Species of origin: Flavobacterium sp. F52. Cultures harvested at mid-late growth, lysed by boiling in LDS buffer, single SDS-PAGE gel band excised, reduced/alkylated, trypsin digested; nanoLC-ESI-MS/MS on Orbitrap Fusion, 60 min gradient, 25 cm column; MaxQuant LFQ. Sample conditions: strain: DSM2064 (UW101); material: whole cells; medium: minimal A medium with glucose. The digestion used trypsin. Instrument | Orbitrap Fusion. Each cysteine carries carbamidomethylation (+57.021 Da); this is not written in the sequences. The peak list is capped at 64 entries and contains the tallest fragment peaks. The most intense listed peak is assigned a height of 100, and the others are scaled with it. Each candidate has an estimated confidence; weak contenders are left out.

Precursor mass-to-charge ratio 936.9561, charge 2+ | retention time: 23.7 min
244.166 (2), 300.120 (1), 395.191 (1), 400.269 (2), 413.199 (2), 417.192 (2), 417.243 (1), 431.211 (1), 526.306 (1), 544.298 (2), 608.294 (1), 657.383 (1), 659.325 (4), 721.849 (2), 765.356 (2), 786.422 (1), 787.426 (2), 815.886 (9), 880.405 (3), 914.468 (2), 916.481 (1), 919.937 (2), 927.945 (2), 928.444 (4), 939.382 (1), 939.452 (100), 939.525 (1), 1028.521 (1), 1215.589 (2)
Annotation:
244.166,y2 +PK
400.269,y3 +R
657.383,y5 +AW
786.422,y6 +E
914.468,y7 +Q
1028.521,y8 +N
721.849,y12^2
765.356,y13^2 +S
815.886,y14^2 +T
880.405,y15^2 +E
431.211,b4
544.298,b5 +I
659.325,b6 +D
413.199,b4-18
927.945,precursor-18^2
928.444,precursor-17^2
417.192,internal TSID
Possible peptides:
#1 IETSIDGENQEAWRPK | 0.99
Mods: none | Elemental formula: C80H125N23O29 | Error: -2.0 ppm | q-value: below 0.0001 | Order not shown by the fragments: G7-E8, A12-W13, P15-K16